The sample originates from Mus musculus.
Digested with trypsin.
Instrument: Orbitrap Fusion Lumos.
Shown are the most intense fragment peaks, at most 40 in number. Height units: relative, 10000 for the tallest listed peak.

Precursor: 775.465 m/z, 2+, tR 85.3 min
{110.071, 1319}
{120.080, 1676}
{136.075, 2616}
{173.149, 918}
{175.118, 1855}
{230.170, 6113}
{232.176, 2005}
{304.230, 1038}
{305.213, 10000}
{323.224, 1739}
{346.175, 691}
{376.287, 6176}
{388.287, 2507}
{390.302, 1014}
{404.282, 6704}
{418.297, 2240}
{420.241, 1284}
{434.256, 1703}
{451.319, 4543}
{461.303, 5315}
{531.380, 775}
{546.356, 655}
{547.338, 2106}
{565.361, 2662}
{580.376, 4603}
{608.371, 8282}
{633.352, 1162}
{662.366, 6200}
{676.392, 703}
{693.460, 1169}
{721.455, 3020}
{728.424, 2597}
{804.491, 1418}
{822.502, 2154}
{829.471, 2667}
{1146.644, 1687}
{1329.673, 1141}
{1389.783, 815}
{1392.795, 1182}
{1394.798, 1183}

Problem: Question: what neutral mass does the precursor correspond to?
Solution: (m/z − 1.00728) × 2 = 1548.915 Da.

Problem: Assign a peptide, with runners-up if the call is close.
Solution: (+304.21)-VGFITYNK(+304.21)
Probability correct: 0.99

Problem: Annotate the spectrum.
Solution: 120.080 [immonium F]; 136.075 [immonium Y]; 305.213 [cleaved tag]; 376.287 [a1]; 404.282 [b1]; 451.319 [y1]; 461.303 [b2]; 565.361 [y2]; 580.376 [a3]; 608.371 [b3]; 693.460 [a4]; 721.455 [b4]; 728.424 [y3]; 804.491 [b5-H2O]; 822.502 [b5]; 829.471 [y4]; 1146.644 [y7]

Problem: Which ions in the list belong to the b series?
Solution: b1, b2, b3, b4 and b5.

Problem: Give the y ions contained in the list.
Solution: y1, y2, y3, y4 and y7.

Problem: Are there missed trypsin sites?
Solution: No missed sites.